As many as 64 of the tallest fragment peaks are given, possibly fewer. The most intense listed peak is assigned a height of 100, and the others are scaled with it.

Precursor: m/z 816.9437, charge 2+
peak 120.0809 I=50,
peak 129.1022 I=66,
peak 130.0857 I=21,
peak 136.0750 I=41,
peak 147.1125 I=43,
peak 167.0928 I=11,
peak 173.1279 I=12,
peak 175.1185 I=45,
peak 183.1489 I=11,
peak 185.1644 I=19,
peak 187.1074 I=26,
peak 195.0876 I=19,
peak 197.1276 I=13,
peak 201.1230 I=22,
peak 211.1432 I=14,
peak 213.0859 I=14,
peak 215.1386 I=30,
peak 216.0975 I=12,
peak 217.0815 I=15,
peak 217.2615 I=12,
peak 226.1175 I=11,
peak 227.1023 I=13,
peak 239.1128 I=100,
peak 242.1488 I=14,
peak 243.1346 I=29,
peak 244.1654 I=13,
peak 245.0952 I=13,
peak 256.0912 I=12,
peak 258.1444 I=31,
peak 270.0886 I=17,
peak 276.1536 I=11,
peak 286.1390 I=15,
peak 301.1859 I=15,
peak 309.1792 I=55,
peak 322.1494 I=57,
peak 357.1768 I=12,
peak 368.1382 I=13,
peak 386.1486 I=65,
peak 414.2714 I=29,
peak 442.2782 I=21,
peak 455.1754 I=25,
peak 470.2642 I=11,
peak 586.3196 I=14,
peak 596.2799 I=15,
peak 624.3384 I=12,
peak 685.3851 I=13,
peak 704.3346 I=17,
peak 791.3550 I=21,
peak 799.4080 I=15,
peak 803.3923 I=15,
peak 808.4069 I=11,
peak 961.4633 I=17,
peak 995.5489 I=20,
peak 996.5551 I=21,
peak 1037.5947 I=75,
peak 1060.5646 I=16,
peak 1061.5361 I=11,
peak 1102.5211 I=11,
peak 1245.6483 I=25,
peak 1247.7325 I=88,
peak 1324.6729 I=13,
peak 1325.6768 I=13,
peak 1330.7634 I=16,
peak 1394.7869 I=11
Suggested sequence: THM(+15.99)PLPGVVVGDIGPK, 99%
Formula: C73H121N19O21S
Precursor mass error: +1.4 ppm
Intensity explained: 43%
Bonds covered: 9 of 15
Protein: Acyl-coenzyme A oxidase (acox1, F1R071)
Organism: Danio rerio
Observed mass: 1631.873 Da
Residues the ladder does not order: T1-H2, P4-L5, P6-V9, G11-D12
What each peak is: 147.1125 is y1+, 244.1654 is y2+, 301.1859 is y3+, 414.2714 is y4+, 586.3196 is y6+, 685.3851 is y7+, 1037.5947 is y11+, 1247.7325 is y13+, 239.1128 is b2+, 386.1486 is b3+, 596.2799 is b5+, 129.1022 is y1-H2O+, 130.0857 is y1-NH3+, 1330.7634 is y14-CH4SO+, 322.1494 is b3-CH4SO+, 368.1382 is b3-H2O+, 286.1390 is GDI internal

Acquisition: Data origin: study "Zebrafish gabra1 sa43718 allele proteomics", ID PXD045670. The analysed material came from Danio rerio. Experimental condition: material: whole brain homogenate. The digestion used trypsin. The instrument was Q Exactive.